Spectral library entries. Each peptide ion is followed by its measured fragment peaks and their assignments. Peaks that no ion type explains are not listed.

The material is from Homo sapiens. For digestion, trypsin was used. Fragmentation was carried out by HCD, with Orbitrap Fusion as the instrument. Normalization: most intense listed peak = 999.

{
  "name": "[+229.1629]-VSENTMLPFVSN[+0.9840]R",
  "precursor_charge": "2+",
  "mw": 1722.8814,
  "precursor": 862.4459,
  "mz_array": [120.081, 175.119, 230.170, 245.128, 272.136, 290.145, 301.243, 329.238, 377.178, 416.270, 545.314, 703.347, 720.368, 760.402, 833.457, 853.435, 891.443, 964.491, 976.531, 1004.528, 1065.542, 1179.583, 1248.654, 1347.718, 1395.653],
  "intensity_array": [83, 488, 999, 67, 147, 246, 246, 320, 106, 133, 105, 63, 326, 246, 90, 266, 518, 89, 99, 773, 85, 160, 103, 108, 544],
  "annotation": ["Imm-F", "y1", "cleaved tag", "PF internal", "y2-H2O", "y2", "a1", "b1", "y3", "b2", "b3", "y6-NH3", "y6", "b5", "y7", "parent-H2O 2+", "b6", "y8", "a7", "b7", "y9", "y10", "b9", "b10", "y12"]
}
Assignment confidence: 0.99

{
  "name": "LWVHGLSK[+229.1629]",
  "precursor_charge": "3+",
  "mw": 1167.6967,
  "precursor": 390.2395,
  "mz_array": [110.071, 159.092, 167.093, 195.088, 209.140, 230.170, 237.135, 272.176, 294.156, 300.170, 308.172, 376.276, 376.734, 385.740, 395.202, 423.214, 435.274, 445.296, 463.308, 480.235, 519.801, 528.314, 565.326, 576.392, 593.319, 615.403, 633.413, 770.473],
  "intensity_array": [462, 121, 23, 180, 65, 106, 187, 80, 69, 24, 48, 173, 58, 540, 12, 92, 30, 14, 474, 27, 39, 14, 18, 230, 14, 29, 999, 133],
  "annotation": ["Imm-H", "Imm-W", "HG-CO internal", "HG internal", "VH-CO internal", "cleaved tag", "VH internal", "a2", "VHG internal", "b2", "HGL internal", "y1", "y5-H2O 2+", "y5 2+", "HGLS internal", "WVH internal", "y6 2+", "y2-H2O", "y2", "WVHG internal", "y7-NH3 2+", "y7 2+", "a5", "y3", "b5", "y4-H2O", "y4", "y5"]
}
Assignment confidence: 0.99

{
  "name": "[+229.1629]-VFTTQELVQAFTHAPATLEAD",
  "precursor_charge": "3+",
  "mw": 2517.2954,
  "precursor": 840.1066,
  "mz_array": [102.055, 110.071, 120.081, 134.045, 187.144, 205.082, 209.103, 215.139, 228.134, 230.170, 243.134, 258.108, 310.150, 316.113, 329.238, 457.220, 476.308, 577.354, 660.394, 678.403, 806.461, 857.463, 866.467, 893.469, 901.987, 935.504, 986.031, 1027.550, 1036.555, 1048.587, 1084.591, 1147.656, 1157.617, 1275.713, 1346.745, 1493.822, 1576.854, 1577.848, 1594.867],
  "intensity_array": [157, 227, 85, 311, 94, 277, 71, 149, 70, 122, 172, 91, 75, 96, 123, 110, 80, 162, 99, 237, 270, 197, 265, 104, 736, 999, 283, 475, 134, 592, 82, 446, 67, 142, 138, 92, 69, 82, 147],
  "annotation": ["Imm-E", "Imm-H", "Imm-F", "y1", "TL-CO internal", "y2", "HA internal", "TL internal", "VQ internal", "cleaved tag", "EL internal", "QE internal", "THA internal", "y3-H2O", "b1", "AFTH internal", "b2", "b3", "b4-H2O", "b4", "b5", "b13-H2O 2+", "b13 2+", "b14-NH3 2+", "b14 2+", "b6", "b16 2+", "b17-H2O 2+", "b17 2+", "b7", "b18-NH3 2+", "b8", "b19 2+", "b9", "b10", "b11", "b12-H2O", "b12-NH3", "b12"]
}
Assignment confidence: 0.99